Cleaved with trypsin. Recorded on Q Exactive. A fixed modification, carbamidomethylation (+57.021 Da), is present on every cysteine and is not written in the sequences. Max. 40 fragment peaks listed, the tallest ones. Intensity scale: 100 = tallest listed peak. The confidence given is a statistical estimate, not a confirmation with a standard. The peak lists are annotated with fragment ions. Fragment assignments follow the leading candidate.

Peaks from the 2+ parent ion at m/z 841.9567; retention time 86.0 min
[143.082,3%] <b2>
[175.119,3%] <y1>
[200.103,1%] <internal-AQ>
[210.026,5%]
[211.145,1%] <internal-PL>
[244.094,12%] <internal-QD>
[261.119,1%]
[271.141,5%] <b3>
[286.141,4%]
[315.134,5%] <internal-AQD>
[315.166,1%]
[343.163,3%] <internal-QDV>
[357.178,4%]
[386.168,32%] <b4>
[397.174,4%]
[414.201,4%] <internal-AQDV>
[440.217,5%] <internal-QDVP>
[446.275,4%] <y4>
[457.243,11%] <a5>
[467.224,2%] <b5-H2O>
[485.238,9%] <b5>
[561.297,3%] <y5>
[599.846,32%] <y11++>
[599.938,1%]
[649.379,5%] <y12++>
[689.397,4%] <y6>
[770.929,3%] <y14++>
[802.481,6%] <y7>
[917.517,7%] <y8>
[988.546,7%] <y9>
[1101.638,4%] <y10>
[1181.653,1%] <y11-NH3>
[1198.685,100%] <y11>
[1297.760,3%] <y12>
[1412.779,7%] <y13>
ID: AAQDVPLADLKDTVAR - very high, 99%
Mods: none | Theoretical neutral mass: 1681.8999 Da | Precursor mass error: -0.6 ppm | Cleavages seen: 12 of 15 | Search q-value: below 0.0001 | Observed mass: 1681.899 Da | Order not fixed by the main ion series: T13-A15